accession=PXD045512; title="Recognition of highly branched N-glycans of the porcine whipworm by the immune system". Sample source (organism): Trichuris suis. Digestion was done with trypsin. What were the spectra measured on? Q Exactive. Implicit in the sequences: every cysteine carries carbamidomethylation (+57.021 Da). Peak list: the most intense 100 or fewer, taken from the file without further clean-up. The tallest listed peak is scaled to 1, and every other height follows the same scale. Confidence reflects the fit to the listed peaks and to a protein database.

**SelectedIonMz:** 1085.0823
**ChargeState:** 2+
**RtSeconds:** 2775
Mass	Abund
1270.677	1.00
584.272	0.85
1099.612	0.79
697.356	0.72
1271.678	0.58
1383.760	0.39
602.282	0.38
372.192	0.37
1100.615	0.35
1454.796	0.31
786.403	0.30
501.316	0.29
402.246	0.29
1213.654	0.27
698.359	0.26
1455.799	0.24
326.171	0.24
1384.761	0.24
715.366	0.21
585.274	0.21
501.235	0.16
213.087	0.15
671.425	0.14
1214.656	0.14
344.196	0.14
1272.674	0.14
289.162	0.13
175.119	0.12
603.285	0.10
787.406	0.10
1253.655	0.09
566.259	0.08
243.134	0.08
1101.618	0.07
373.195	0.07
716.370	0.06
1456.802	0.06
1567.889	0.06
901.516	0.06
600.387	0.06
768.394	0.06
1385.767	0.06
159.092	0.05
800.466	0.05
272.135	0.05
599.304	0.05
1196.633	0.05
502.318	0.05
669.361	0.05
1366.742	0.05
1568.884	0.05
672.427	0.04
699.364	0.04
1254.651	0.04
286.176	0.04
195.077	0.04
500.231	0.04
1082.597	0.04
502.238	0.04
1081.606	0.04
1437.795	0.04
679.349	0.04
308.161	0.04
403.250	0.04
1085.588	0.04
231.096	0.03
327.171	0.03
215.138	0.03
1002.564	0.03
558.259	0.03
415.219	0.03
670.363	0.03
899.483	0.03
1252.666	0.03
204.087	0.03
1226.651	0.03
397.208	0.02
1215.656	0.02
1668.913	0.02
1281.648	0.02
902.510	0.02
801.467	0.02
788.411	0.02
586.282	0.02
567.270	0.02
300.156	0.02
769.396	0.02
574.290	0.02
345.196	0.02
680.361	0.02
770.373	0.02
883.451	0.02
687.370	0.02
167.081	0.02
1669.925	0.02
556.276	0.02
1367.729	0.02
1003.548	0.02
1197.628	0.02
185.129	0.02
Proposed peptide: (-17.03)-QFIETLALGNPTTEAVVLNR
Chance of being right: 99%
Alternative assignments: n/a
Modifications: cyclisation to pyroglutamate on the N-terminus
Elemental formula: C97H157N25O31
Bond coverage: 17 of 19
Observed mass: 2168.150 Da
Residues whose order the peaks leave open: Q1-I3
Ions assigned: 175.119 y1, 185.129 internal-LA, 213.087 internal-ET-H2O, 215.138 internal-TL, 231.096 internal-ET, 243.134 internal-IE, 272.135 y2-NH3, 286.176 internal-TLA, 289.162 y2, 300.156 internal-PTT, 344.196 a3, 345.196 a3 isotope, 372.192 b3, 373.195 b3 isotope, 402.246 y3, 403.250 y3 isotope, 415.219 internal-ETLA, 501.235 b4, 501.316 y4, 502.238 b4 isotope, 502.318 y4 isotope, 574.290 a5, 584.272 b5-H2O, 585.274 b5-H2O isotope, 586.282 b5-H2O 2nd isotope, 599.304 internal-PTTEAV, 600.387 y5, 602.282 b5, 603.285 b5 isotope, 671.425 y6, 672.427 y6 isotope, 687.370 a6, 697.356 b6-H2O, 698.359 b6-H2O isotope, 699.364 b6-H2O 2nd isotope, 715.366 b6, 716.370 b6 isotope, 768.394 b7-H2O, 769.396 b7-H2O isotope, 786.403 b7, 787.406 b7 isotope, 788.411 b7 2nd isotope, 800.466 y7, 801.467 y7 isotope, 899.483 b8, 901.516 y8, 1002.564 y9, 1081.606 y10-H2O, 1099.612 y10, 1100.615 y10 isotope, 1101.618 y10 2nd isotope, 1196.633 y11-NH3, 1197.628 y11-NH3 isotope, 1213.654 y11, 1214.656 y11 isotope, 1215.656 y11 2nd isotope, 1252.666 y12-H2O, 1253.655 y12-NH3, 1254.651 y12-NH3 isotope, 1270.677 y12, 1271.678 y12 isotope, 1272.674 y12 2nd isotope, 1366.742 y13-NH3, 1383.760 y13, 1384.761 y13 isotope, 1385.767 y13 2nd isotope, 1454.796 y14, 1455.799 y14 isotope, 1456.802 y14 2nd isotope, 1567.889 y15, 1568.884 y15 isotope